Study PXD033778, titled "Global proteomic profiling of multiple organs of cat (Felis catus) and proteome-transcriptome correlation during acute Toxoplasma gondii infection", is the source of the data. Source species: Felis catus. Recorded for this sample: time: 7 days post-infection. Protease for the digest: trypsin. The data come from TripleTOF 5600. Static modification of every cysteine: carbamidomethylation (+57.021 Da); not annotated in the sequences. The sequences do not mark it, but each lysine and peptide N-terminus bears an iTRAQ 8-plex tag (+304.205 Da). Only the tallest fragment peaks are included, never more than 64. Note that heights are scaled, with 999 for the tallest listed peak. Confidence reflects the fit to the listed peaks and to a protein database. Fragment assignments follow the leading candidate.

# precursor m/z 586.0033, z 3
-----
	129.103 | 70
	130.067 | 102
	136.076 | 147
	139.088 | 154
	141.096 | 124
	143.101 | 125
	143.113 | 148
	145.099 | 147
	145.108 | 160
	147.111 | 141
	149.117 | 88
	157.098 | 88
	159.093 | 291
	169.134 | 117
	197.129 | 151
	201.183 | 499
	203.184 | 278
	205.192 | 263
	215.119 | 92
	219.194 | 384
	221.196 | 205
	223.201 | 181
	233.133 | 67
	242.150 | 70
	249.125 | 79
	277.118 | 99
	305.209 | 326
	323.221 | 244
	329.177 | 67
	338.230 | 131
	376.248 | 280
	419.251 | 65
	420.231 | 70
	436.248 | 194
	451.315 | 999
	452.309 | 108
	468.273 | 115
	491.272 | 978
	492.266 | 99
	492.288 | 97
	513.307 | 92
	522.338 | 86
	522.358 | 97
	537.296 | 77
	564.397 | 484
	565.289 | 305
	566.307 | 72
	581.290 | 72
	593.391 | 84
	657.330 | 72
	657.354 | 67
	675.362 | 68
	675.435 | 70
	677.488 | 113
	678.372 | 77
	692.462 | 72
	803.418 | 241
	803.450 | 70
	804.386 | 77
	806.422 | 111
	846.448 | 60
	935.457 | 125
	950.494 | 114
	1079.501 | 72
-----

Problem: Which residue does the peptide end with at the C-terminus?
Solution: The residue is lysine (K).

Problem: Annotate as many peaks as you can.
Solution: y1+ = 451.315, y2+ = 564.397, y3+ = 677.488, b1+ = 376.248, b2+ = 491.272, b4+ = 675.362, b5+ = 803.418, b6+ = 950.494, b4-H2O+ = 657.354, cleaved tag = 305.209

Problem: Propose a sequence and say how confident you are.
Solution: ADPSQFELLK (0.99)

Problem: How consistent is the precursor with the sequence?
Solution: Referenced to the computed m/z of 586.0082, the error is -8.4 ppm.